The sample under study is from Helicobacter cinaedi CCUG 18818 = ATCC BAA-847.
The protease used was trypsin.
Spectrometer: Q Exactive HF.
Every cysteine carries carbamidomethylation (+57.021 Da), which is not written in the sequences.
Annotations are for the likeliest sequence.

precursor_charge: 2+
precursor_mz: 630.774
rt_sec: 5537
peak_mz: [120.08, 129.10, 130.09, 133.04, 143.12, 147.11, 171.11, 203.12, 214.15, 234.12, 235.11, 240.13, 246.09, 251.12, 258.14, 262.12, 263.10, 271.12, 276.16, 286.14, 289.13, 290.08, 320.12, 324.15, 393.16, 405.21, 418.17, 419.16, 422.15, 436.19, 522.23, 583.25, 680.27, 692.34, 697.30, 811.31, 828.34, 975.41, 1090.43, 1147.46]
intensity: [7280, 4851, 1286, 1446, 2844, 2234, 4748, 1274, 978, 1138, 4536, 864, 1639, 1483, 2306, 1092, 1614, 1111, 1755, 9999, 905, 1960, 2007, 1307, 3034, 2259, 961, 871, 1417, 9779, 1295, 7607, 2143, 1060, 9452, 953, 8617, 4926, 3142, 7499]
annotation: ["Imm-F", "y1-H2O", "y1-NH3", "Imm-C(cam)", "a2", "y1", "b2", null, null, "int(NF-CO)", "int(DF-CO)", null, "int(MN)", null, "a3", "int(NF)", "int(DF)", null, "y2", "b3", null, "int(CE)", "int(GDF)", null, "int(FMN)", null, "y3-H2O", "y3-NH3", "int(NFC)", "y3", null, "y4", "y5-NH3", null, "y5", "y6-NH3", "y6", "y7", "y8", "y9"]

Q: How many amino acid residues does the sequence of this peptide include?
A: Its length is 10 residues.

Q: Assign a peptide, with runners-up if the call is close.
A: LGDFMNFCEK, 99%